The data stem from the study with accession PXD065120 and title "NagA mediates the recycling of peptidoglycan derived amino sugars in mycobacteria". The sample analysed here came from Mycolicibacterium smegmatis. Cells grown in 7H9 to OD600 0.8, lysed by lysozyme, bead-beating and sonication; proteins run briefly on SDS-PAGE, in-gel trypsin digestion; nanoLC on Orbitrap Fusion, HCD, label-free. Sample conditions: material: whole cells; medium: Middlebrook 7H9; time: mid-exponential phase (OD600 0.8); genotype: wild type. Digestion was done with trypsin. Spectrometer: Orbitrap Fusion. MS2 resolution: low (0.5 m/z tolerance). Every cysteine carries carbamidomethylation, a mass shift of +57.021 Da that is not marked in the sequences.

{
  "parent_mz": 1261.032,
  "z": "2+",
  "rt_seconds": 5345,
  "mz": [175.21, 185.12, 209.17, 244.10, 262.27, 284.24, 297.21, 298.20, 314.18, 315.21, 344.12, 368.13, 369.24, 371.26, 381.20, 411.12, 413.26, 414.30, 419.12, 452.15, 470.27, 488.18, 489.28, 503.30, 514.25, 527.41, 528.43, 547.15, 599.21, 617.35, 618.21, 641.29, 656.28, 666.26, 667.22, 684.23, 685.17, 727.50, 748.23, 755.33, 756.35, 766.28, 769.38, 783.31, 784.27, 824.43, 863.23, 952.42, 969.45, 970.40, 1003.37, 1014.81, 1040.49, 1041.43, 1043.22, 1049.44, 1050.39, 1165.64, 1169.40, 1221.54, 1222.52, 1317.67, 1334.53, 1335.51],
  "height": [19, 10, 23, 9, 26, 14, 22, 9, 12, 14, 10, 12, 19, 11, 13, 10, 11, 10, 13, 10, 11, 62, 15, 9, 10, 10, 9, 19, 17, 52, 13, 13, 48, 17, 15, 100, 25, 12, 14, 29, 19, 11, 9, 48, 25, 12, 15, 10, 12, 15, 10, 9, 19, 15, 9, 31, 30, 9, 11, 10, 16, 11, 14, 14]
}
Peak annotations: 175.21 y1, 262.27 y2, 488.18 y4, 617.35 y5, 863.23 y7, 1049.44 y9, 1221.54 y11, 1334.53 y12, 419.12 b4, 547.15 b5, 684.23 b6, 783.31 b7, 969.45 b8, 1040.49 b9, 244.10 y2-H2O, 470.27 y4-H2O, 599.21 y5-H2O, 666.26 b6-H2O, 766.28 b7-NH3, 952.42 b8-NH3, 1169.40 b10-H2O, 656.28 a6, 755.33 a7, 489.28 y4 M+1, 618.21 y5 M+1, 685.17 b6 M+1, 784.27 b7 M+1, 1041.43 b9 M+1, 1335.51 y12 M+1
Match: DTSDQHVWAFLGDGEMDEPESR
Match probability: 99%
Runners-up: none close
PTMs: none
Elemental formula: C106H153N29O41S
Theoretical neutral mass: 2520.0499 Da
Share of listed intensity explained: 61%
Bond coverage: 14 of 21
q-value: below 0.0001
Species: Mycolicibacterium smegmatis
Stretches of unproven order: D1-D4, G12-D13, G14-E15, M16-D17, P19-E20